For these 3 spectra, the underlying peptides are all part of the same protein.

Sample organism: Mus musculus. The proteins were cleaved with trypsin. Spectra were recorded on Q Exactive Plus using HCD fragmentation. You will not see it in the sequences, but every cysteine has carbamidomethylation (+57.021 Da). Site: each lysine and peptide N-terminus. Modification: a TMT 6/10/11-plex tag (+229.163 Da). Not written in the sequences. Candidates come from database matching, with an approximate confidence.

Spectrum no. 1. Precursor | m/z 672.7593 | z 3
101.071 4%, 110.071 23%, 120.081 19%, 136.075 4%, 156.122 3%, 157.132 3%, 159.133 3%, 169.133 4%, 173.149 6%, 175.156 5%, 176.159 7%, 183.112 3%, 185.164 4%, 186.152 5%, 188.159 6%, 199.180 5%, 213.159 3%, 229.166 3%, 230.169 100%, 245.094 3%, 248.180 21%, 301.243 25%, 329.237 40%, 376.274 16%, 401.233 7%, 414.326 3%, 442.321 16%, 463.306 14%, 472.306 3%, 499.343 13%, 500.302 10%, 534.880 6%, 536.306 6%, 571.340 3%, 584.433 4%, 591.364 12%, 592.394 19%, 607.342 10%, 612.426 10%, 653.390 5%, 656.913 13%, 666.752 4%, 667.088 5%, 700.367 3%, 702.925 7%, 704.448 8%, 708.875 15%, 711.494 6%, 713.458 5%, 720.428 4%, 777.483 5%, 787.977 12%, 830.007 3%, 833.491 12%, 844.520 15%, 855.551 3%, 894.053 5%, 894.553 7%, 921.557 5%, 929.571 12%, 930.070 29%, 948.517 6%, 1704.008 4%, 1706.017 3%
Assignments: y1 +K 376.27; y2 +S 463.31; y3 +Q 591.36; y4 +I 704.45; y5 +E 833.49; y6 +D 948.52; y7++ +K 653.39; y8++ +V 702.93; y10++ +GI 787.98; y11++ +I 844.52; b1 +V 329.24; b2 +I 442.32; b3 +G 499.34; b4 +I 612.43; b5 +V 711.49; b6++ +K 534.88; b7++ +D 592.39; b8++ +E 656.91; b9++ +I 713.46; b10++ +Q 777.48; a1 301.24; a2 414.33; a4 584.43; prec-H2O+++ 666.75; prec-NH3+++ 667.09; IV-CO internal 185.16; IV internal 213.16; Imm-Q 101.07; whole tag 230.17
Shortlist: {"VIGIVKDEIQSK": 0.99}

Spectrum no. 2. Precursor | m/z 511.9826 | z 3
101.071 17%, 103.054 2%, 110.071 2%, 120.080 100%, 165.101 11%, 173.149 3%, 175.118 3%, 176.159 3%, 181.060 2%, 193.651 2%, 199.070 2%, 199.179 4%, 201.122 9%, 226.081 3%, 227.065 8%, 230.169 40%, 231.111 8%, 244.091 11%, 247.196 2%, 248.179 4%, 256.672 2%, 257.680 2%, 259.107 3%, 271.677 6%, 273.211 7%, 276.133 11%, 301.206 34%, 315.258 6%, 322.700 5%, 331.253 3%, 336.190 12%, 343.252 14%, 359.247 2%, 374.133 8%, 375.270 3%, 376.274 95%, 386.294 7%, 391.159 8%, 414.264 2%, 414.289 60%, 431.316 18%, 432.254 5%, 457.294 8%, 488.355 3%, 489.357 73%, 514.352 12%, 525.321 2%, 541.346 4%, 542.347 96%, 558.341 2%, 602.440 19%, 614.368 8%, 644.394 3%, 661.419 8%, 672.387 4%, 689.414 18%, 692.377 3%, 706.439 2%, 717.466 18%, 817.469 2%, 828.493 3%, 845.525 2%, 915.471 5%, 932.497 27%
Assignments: y1 +K 376.27; y2 +I 489.36; y3 +L 602.44; y4 +D 717.47; y5 +Q 845.53; b1 +A 301.21; b2 +L 414.29; b3 +Q 542.35; b4 +F 689.41; b5 +Q 817.47; b6 +D 932.50; y1-NH3 359.25; y5-NH3 828.49; y5-H2O++ 414.26; b3-NH3 525.32; b4-NH3 672.39; b6-NH3 915.47; a1 273.21; a2 386.29; a3 514.35; a4 661.42; QD internal 244.09; QF internal 276.13; FQD internal 391.16; Imm-Q 101.07; Imm-F 120.08; whole tag 230.17
Shortlist: {"ALQFQDLIK": 0.99}

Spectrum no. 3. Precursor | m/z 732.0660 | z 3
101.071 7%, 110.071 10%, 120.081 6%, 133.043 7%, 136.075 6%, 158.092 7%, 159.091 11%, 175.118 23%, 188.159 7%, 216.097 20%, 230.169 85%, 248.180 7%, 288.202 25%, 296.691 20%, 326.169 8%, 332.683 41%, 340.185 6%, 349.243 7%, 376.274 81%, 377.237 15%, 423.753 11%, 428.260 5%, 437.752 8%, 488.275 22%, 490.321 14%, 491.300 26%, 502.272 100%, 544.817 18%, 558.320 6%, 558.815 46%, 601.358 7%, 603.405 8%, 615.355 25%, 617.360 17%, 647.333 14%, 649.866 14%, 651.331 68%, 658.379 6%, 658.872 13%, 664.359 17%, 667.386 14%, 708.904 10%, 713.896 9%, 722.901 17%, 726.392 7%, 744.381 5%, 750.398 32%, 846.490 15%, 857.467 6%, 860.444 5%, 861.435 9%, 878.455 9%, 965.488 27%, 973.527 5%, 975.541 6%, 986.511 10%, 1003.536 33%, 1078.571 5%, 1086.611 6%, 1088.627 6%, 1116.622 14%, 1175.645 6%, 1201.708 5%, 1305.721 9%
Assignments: y1 +K 376.27; y2 +D 491.30; y3 +C 651.33; y3++ 326.17; y4 +V 750.40; y5 +Q 878.46; y6 +S 965.49; y7 +I 1078.57; b3 +YRD 664.36; b3++ 332.68; b5++ +PL 437.75; b6 +E 1003.54; b6++ 502.27; b7 +I 1116.62; b7++ 558.82; b8++ +I 615.36; b9++ +S 658.87; b10++ +Q 722.90; y5-H2O 860.44; y5-NH3 861.44; b3-NH3 647.33; b4-NH3 744.38; b5-NH3 857.47; b6-NH3 986.51; b9-H2O++ 649.87; b10-H2O++ 713.90; a6 975.54; a7 1088.63; prec-NH3+++ 726.39; SQ internal 216.10; PLE internal 340.19; Imm-Q 101.07; Imm-C(cam) 133.04; Imm-Y 136.08; whole tag 230.17
Shortlist: {"YRDPLEIISQVCDK": 0.99}

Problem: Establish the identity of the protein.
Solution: Immunity-related GTPase family M protein 3 (Igtp, Q9DCE9).

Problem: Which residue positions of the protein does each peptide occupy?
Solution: VIGIVKDEIQSK (69-80), YRDPLEIISQVCDK (266-279), ALQFQDLIK (345-353).

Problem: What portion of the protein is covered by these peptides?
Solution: 35 out of 423 residues (8%).